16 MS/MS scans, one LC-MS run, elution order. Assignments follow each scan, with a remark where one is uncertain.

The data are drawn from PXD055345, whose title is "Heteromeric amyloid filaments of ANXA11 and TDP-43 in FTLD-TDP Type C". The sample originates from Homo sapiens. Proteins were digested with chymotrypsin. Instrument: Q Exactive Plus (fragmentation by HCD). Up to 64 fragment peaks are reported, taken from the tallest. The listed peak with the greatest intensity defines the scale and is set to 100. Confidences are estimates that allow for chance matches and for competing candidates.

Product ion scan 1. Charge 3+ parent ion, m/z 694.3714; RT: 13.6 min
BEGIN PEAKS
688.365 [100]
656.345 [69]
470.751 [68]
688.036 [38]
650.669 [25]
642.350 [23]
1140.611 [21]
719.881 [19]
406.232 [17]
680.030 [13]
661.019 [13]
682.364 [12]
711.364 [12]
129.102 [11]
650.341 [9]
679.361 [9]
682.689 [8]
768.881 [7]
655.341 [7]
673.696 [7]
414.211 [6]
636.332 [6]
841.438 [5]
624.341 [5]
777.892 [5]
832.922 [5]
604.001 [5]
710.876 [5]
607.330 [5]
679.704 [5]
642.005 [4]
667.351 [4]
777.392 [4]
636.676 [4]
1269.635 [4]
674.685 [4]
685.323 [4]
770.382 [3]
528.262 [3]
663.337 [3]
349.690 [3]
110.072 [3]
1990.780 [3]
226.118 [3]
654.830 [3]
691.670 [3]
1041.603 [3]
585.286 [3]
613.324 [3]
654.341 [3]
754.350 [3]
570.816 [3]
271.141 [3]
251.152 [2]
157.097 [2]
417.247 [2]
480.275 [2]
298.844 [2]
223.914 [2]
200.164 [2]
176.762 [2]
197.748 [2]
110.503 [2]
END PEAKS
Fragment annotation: nothing assigned
Peptide: no confident match

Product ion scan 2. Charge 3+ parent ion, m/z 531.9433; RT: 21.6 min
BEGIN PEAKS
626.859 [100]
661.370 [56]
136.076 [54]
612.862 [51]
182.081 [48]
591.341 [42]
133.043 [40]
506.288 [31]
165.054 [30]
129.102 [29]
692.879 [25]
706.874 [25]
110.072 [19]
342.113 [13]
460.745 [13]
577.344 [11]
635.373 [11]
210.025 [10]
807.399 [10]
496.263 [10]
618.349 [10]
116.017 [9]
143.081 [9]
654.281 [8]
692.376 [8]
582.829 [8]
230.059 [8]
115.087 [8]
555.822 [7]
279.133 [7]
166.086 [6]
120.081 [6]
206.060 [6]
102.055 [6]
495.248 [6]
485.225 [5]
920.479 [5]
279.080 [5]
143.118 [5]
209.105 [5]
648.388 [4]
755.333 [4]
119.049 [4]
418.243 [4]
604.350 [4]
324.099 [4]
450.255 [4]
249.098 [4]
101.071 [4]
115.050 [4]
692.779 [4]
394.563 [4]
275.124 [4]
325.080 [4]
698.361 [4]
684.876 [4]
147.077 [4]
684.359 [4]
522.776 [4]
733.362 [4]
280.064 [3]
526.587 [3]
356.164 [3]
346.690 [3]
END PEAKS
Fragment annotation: 182.081 = y1, 342.113 = y2, 733.362 = y13(2+), 506.288 = b9(2+), 555.822 = b10(2+), 591.341 = b11(2+), 626.859 = b12(2+), 706.874 = b13(2+), 324.099 = y2-H2O, 582.829 = b11-NH3(2+), 618.349 = b12-NH3(2+), 698.361 = b13-NH3(2+), 115.087 = internal-AA-CO, 143.081 = internal-AA, 102.055 = imm. E, 133.043 = imm. C(cam), 136.076 = imm. Y
Peptide: KVVARREGDVAAC[+57.0215]Y, 0.90
Order not shown by the fragments: V2-D9

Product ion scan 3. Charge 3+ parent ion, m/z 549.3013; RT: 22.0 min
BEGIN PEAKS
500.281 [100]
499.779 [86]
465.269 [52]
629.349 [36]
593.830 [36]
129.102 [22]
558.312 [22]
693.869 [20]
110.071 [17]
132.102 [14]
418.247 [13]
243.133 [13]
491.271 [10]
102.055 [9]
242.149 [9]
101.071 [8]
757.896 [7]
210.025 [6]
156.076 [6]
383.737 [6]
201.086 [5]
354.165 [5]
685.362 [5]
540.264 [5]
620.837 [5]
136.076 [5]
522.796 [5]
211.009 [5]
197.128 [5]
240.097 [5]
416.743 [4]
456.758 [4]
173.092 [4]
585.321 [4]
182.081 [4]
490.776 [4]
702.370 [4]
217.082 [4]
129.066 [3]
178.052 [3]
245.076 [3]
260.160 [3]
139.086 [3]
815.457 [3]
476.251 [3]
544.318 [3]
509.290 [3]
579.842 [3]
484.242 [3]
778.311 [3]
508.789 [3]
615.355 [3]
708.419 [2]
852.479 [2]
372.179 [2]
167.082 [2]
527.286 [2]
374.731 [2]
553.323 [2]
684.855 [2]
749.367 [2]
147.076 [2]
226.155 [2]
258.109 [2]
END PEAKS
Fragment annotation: 132.102 = y1, 260.160 = y2, 129.102 = b2(2+), 522.796 = b9(2+), 558.312 = b10(2+), 593.830 = b11(2+), 629.349 = b12(2+), 693.869 = b13(2+), 757.896 = b14(2+), 242.149 = y2-H2O, 243.133 = y2-NH3, 372.179 = y3-NH3, 585.321 = b11-NH3(2+), 620.837 = b12-NH3(2+), 685.362 = b13-NH3(2+), 101.071 = imm. Q, 102.055 = imm. E
Peptide: KKTRVSTDQAAAEQL, 0.98
Order not shown by the fragments: T3-Q9

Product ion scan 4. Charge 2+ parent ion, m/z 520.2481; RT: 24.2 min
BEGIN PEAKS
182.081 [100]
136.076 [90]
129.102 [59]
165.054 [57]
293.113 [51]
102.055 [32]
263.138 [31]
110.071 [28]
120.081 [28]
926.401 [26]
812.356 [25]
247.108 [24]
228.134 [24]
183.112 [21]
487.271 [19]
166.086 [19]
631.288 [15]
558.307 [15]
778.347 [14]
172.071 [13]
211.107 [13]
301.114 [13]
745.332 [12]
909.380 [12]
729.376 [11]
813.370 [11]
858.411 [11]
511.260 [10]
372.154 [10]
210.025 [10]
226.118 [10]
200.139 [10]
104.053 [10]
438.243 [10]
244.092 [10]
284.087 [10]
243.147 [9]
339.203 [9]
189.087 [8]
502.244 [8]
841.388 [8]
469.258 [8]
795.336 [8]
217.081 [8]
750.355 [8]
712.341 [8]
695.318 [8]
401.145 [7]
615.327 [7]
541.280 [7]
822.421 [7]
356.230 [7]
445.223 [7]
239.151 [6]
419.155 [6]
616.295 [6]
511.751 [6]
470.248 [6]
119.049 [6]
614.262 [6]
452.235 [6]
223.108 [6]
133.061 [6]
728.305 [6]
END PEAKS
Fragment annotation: 182.081 = y1, 812.356 = y7, 926.401 = y8, 228.134 = b2, 356.230 = b3, 487.271 = b4, 558.307 = b5, 615.327 = b6, 729.376 = b7, 858.411 = b8, 293.113 = y2-H2O, 795.336 = y7-NH3, 909.380 = y8-NH3, 211.107 = b2-NH3, 339.203 = b3-NH3, 469.258 = b4-H2O, 470.248 = b4-NH3, 541.280 = b5-NH3, 712.341 = b7-NH3, 841.388 = b8-NH3, 200.139 = a2, 172.071 = internal-GN, 243.147 = internal-NK, 244.092 = internal-NE, 301.114 = internal-GNE, 372.154 = internal-AGNE, 445.223 = internal-NKMA, 102.055 = imm. E, 104.053 = imm. M, 136.076 = imm. Y
Peptide: LNKMAGNEY, 0.99
Order not shown by the fragments: none

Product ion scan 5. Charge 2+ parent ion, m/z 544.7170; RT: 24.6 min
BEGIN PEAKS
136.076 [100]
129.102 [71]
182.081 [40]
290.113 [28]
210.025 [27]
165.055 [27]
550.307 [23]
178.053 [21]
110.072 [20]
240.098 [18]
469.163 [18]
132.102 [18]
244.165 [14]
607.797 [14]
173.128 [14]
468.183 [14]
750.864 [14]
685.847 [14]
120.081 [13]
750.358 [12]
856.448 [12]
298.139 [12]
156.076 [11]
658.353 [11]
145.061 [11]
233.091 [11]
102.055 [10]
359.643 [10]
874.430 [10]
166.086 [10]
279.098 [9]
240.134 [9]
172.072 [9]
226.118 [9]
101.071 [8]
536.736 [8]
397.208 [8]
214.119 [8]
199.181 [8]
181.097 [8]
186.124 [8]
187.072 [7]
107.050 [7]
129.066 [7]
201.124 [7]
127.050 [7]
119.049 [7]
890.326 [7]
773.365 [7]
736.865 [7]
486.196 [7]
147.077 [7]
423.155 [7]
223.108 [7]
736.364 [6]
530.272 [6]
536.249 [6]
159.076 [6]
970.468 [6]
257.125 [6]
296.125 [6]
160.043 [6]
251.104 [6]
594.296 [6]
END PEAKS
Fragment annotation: 182.081 = y1, 296.125 = y2, 257.125 = b2, 486.196 = b5, 279.098 = y2-NH3, 423.155 = y4-NH3, 240.098 = b2-NH3, 468.183 = b5-H2O, 469.163 = b5-NH3, 890.326 = b9-NH3, 101.071 = a1, 136.076 = imm. Y
Peptide: QQGGDYSGNY, 0.90
Order not shown by the fragments: G3-D5, Y6-G8

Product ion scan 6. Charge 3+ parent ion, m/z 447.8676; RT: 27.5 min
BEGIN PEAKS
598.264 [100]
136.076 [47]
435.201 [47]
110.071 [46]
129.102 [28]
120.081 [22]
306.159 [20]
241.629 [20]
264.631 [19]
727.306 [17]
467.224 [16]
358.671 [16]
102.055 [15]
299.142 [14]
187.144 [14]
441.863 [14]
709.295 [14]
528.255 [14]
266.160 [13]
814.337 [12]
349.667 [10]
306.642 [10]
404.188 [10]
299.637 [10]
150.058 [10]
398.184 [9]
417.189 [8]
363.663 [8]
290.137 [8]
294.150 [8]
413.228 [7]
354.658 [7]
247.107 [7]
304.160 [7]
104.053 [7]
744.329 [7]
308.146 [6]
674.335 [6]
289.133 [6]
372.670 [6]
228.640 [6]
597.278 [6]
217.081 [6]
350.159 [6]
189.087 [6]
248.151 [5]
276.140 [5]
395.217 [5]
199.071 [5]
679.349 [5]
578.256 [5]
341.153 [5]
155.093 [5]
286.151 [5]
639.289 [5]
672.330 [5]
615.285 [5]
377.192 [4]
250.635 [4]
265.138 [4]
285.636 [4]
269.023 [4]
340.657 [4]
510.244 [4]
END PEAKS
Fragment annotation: nothing assigned
Peptide: none found

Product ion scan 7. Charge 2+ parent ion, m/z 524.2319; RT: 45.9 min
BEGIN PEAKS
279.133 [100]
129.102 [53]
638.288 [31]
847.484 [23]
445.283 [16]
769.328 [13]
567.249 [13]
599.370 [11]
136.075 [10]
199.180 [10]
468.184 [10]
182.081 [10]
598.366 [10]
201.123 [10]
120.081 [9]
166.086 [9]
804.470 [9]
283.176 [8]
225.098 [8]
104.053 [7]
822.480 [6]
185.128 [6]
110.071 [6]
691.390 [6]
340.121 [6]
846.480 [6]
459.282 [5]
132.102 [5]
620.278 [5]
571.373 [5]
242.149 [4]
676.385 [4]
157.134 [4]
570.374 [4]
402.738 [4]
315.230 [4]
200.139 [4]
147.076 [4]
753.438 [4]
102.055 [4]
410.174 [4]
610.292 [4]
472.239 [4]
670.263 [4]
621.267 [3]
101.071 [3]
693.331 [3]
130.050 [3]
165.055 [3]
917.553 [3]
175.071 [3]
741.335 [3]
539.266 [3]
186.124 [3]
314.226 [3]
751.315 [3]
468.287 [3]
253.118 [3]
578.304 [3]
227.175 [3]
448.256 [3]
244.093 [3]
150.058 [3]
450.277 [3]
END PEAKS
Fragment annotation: 182.081 = y1, 279.133 = y2, 410.174 = y3, 225.098 = b2, 340.121 = b3, 468.184 = b4, 567.249 = b5, 638.288 = b6, 769.328 = b7, 620.278 = b6-H2O, 621.267 = b6-NH3, 751.315 = b7-H2O, 610.292 = a6, 741.335 = a7, 244.093 = internal-DQ, 101.071 = imm. Q, 104.053 = imm. M, 110.071 = imm. H, 136.075 = imm. Y
Peptide: SHDQVAMPY, 0.99
Order not shown by the fragments: S1-H2

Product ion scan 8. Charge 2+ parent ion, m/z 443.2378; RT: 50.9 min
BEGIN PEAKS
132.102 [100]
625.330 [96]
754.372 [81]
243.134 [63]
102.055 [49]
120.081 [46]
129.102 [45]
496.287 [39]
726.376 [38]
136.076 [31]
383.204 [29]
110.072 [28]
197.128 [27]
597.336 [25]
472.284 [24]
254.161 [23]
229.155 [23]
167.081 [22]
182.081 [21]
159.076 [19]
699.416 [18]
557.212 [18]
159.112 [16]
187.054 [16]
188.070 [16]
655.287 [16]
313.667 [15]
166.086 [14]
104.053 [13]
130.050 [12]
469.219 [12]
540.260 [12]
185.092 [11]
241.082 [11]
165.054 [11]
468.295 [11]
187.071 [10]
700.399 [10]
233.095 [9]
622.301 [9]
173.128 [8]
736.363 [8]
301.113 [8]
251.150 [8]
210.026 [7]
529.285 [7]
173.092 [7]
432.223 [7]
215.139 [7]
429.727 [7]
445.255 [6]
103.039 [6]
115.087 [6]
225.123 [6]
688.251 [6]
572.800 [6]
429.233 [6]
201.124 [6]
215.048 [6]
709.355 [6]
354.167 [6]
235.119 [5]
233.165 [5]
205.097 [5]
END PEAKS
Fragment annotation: 132.102 = y1, 254.161 = b2, 383.204 = b3, 496.287 = b4, 625.330 = b5, 754.372 = b6, 243.134 = y2-H2O, 736.363 = b6-H2O, 468.295 = a4, 597.336 = a5, 726.376 = a6, 102.055 = imm. E
Peptide: RPELEEL, 0.70; RPELEEI, 0.15; none of these, 0.15

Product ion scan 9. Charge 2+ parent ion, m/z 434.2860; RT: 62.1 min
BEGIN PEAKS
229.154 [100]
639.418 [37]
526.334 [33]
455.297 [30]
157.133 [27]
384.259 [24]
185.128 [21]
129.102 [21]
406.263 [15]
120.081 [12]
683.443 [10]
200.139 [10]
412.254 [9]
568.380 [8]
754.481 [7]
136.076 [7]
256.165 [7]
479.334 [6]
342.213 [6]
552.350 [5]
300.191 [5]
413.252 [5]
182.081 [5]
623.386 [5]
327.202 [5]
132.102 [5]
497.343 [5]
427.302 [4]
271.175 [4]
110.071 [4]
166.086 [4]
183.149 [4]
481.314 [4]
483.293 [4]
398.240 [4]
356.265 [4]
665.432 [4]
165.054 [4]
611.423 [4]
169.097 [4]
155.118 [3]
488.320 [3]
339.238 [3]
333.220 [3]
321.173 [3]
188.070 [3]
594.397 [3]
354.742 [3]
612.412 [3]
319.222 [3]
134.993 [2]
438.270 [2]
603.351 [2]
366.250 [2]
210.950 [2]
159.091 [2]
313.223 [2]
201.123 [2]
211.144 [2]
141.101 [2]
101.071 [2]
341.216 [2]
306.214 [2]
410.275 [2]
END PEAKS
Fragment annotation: 132.102 = y1, 229.154 = y2, 300.191 = y3, 612.412 = y6, 683.443 = y7, 754.481 = y8, 185.128 = b2, 256.165 = b3, 384.259 = b4, 497.343 = b5, 568.380 = b6, 639.418 = b7, 211.144 = y2-H2O, 366.250 = b4-H2O, 479.334 = b5-H2O, 157.133 = a2, 356.265 = a4, 611.423 = a7, 141.101 = internal-AP-CO, 169.097 = internal-AP, 200.139 = internal-AK, 271.175 = internal-AAK, 313.223 = internal-AKI
Peptide: IAAKIAAPL, 0.90
Order not shown by the fragments: none

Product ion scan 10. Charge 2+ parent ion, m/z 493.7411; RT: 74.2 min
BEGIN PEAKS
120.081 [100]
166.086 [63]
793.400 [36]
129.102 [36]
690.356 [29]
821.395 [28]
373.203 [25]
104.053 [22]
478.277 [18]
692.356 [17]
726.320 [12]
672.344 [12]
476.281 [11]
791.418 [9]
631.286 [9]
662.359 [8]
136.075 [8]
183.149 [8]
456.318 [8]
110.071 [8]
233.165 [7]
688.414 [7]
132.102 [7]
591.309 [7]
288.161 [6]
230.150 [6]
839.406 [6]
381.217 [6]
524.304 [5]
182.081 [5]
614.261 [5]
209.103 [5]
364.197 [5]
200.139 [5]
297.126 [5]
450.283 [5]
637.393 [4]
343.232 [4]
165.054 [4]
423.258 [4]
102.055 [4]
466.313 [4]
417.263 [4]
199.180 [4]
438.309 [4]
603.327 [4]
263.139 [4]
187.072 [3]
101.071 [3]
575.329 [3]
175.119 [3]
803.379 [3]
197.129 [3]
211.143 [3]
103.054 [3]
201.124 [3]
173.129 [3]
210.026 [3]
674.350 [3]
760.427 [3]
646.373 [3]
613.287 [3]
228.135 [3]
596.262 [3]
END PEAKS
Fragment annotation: 166.086 = y1, 297.126 = y2, 726.320 = y6, 839.406 = y7, 417.263 = b3, 603.327 = b5, 690.356 = b6, 821.395 = b7, 672.344 = b6-H2O, 803.379 = b7-H2O, 233.165 = a2, 575.329 = a5, 662.359 = a6, 793.400 = a7, 187.072 = internal-EG, 102.055 = imm. E, 104.053 = imm. M, 120.081 = imm. F
Peptide: FLREGSMF, 0.95
Order not shown by the fragments: E4-G5

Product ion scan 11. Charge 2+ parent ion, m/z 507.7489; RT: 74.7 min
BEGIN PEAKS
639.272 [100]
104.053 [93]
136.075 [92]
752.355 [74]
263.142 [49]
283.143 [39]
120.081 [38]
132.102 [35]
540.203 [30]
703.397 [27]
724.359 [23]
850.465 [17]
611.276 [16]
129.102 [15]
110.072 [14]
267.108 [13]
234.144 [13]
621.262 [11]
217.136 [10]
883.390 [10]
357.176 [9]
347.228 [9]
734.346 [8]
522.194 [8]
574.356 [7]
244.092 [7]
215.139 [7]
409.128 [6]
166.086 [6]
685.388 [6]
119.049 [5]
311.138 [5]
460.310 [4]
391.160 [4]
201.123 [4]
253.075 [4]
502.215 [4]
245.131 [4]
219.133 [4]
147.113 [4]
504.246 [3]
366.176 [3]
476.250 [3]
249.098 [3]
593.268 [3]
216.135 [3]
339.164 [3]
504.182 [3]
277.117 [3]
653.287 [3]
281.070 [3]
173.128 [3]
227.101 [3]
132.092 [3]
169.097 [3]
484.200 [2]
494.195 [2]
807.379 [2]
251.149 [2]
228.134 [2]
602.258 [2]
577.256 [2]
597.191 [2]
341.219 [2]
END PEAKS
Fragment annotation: 132.102 = y1, 263.142 = y2, 267.108 = b2, 540.203 = b5, 639.272 = b6, 752.355 = b7, 883.390 = b8, 245.131 = y2-H2O, 249.098 = b2-H2O, 522.194 = b5-H2O, 621.262 = b6-H2O, 311.138 = b6-H2O(2+), 734.346 = b7-H2O, 611.276 = a6, 724.359 = a7, 104.053 = imm. M, 110.072 = imm. H
Peptide: HEGTDVIML, 0.95
Order not shown by the fragments: H1-E2, G3-D5

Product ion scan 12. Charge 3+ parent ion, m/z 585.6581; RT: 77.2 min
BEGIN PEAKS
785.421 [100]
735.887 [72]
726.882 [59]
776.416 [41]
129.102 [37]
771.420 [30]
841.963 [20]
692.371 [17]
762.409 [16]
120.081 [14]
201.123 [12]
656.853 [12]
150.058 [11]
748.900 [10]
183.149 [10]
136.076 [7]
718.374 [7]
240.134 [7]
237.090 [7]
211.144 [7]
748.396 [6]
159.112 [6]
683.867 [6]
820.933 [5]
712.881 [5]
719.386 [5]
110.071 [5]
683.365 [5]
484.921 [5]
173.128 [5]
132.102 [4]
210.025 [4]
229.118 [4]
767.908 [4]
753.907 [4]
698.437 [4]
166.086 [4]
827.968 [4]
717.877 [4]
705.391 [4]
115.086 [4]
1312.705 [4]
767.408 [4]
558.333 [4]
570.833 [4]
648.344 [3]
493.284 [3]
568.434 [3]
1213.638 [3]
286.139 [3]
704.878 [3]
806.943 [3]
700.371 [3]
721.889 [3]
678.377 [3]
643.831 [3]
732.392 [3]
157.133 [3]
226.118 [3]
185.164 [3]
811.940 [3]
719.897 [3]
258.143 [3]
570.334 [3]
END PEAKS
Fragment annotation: nothing assigned
Peptide: no peptide assigned

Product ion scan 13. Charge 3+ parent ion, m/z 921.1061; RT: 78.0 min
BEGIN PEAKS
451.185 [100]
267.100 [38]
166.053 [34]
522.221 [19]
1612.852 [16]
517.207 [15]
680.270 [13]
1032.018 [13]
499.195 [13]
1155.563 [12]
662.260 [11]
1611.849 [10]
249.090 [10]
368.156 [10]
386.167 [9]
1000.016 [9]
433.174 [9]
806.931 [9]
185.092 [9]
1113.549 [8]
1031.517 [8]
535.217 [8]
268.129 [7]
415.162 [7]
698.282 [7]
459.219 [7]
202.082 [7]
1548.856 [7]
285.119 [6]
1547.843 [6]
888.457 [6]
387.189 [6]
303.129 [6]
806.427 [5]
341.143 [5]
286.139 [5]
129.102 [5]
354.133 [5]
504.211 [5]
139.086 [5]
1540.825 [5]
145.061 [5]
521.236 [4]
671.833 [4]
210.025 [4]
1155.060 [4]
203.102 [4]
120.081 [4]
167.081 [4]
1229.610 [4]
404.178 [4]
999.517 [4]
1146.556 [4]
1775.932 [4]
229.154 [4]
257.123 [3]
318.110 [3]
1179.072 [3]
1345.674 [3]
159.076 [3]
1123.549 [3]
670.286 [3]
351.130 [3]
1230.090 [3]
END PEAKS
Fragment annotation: nothing assigned
Peptide: unknown

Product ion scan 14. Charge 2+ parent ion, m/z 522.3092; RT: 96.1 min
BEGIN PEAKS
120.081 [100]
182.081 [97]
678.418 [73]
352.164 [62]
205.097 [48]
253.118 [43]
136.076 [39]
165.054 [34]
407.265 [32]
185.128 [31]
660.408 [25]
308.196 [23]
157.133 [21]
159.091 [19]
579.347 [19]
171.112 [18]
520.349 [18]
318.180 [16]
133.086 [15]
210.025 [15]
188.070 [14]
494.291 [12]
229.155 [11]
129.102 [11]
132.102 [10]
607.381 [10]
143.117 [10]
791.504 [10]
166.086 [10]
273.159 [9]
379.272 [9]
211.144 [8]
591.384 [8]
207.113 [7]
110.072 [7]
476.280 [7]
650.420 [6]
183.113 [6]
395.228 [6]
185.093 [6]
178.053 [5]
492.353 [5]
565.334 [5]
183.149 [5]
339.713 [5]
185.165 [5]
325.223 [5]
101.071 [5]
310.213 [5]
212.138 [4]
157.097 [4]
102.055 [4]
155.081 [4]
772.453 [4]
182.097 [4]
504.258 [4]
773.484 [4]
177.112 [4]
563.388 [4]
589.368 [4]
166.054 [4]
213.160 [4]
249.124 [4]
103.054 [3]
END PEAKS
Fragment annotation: 182.081 = y1, 253.118 = y2, 772.453 = y7, 185.128 = b2, 579.347 = b6, 678.418 = b7, 791.504 = b8, 660.408 = b7-H2O, 773.484 = b8-H2O, 157.133 = a2, 650.420 = a7, 308.196 = internal-PPL, 310.213 = internal-PLV, 395.228 = internal-SPPL, 407.265 = internal-PPLV, 520.349 = internal-PPLVI, 591.384 = internal-PPLVIA, 136.076 = imm. Y
Peptide: LASPPLVIAY, 0.95
Order not shown by the fragments: L1-A2, P4-L6

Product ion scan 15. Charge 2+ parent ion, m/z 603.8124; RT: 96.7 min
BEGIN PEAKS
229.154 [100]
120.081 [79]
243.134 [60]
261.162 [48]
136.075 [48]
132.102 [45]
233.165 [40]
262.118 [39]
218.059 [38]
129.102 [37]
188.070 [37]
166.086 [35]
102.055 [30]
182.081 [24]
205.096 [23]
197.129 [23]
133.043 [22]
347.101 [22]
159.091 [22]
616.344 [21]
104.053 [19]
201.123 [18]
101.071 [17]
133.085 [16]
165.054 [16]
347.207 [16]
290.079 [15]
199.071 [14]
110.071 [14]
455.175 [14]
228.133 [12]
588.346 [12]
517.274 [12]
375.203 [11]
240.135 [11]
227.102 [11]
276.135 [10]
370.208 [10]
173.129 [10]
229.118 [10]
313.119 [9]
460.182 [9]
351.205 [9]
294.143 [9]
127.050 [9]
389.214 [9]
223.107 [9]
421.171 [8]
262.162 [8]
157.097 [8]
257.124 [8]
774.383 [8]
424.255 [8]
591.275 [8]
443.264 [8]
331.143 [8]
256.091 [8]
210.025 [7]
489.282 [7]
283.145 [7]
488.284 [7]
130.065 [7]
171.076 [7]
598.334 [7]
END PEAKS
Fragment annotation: 132.102 = y1, 421.171 = y3, 591.275 = y5, 261.162 = b2, 488.284 = b5, 616.344 = b7, 243.134 = y2-H2O, 460.182 = y4-H2O, 598.334 = b7-H2O, 233.165 = a2, 588.346 = a7, 228.133 = internal-VGA, 257.124 = internal-GAGA, 331.143 = internal-IGC[+57.0215], 347.101 = internal-GC[+57.0215]E, 102.055 = imm. E, 120.081 = imm. F, 133.043 = imm. C(cam)
Peptide: FLVGAGAIGC[+57.0215]EL, 0.90
Order not shown by the fragments: F1-L2, V3-A5, G6-A7, I8-G9, C10-E11

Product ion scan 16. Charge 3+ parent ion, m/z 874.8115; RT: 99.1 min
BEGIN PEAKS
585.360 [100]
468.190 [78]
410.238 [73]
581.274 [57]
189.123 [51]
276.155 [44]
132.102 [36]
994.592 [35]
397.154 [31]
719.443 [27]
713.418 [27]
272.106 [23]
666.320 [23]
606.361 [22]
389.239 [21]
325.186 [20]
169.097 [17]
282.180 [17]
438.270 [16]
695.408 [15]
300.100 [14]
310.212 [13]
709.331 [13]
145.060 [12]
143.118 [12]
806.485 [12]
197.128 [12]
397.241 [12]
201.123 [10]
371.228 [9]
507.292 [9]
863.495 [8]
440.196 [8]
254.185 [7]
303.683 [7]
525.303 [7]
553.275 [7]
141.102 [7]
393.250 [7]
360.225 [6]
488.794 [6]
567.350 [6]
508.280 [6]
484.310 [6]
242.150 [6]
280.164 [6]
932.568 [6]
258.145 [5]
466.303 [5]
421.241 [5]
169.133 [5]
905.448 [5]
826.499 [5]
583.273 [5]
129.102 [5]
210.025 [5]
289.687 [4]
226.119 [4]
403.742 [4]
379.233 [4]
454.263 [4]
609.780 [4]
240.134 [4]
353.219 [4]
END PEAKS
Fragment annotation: nothing assigned
Peptide: no reliable match